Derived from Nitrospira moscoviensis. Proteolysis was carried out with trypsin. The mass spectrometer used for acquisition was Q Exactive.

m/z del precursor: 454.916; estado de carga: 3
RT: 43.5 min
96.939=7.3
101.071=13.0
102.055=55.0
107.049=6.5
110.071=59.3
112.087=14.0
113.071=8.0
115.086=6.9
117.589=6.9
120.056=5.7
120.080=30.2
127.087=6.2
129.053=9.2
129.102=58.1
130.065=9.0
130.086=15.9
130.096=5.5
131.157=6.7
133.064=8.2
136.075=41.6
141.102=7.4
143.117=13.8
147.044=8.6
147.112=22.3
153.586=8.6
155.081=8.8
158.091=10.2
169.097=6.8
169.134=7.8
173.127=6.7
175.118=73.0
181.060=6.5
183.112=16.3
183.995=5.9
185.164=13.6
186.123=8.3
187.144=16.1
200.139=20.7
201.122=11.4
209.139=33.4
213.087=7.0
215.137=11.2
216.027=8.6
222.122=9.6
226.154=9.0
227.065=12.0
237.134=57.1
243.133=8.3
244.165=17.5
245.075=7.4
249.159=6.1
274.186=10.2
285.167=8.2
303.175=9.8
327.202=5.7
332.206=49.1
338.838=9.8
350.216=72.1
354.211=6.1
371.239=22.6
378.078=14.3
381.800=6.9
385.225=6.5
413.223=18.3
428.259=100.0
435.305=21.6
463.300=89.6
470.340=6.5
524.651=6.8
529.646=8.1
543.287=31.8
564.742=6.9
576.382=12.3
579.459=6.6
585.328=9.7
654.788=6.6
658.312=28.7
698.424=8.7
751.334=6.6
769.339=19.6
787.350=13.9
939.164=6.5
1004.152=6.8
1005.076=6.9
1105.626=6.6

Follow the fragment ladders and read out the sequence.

Precursor m/z = 454.916, charge = 3+, neutral mass = 1361.726 Da.

y-ion ladder, read starting at the C-terminus, from H2O plus a proton (19.018):
y1 175.118: +156.100 = R
y2 274.186: +99.068 = V
y3 371.239: +97.053 = P
y4 428.259: +57.020 = G
y5 543.287: +115.028 = D
y6 658.312: +115.025 = D
y7 787.350: +129.038 = E
What remains between the final y ion and the whole peptide (MH+)? 575.38 = a gap, not read here

b ladder (N-terminus first), start = proton (1.007):
b2 237.134: +236.127 = tentatively H + V, order unknown
b3 350.216: +113.082 = L/I
b4 463.300: +113.084 = L/I
b5 576.382: +113.082 = L/I

The steps fix [236.127]LLLEDDGPVR, where a mass stands for residues that they leave open. L stands for leucine or isoleucine, which have the same mass.

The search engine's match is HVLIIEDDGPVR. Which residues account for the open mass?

- HV: calculated 236.127, observed 236.127
The peptide's calculated mass is 1361.730 Da.

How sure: confident, 99%
Interpreted peaks: immonium E = 102.055 | immonium H = 110.071 | immonium R-NH3 = 112.087 | int GP-CO = 127.087 | int GP = 155.081 | y1-NH3 = 158.091 | y1 = 175.118 | y3²⁺ = 186.123 | a2 = 209.139 | int IE-CO = 215.137 | int ED-H2O = 227.065 | b2 = 237.134 | int IE = 243.133 | int ED = 245.075 | y2 = 274.186 | b3-H2O = 332.206 | b3 = 350.216 | y3-NH3 = 354.211 | y3 = 371.239 | y4 = 428.259 | a4 = 435.305 | b4 = 463.300 | y5 = 543.287 | b5 = 576.382 | y6 = 658.312 | y7-H2O = 769.339 | y7 = 787.350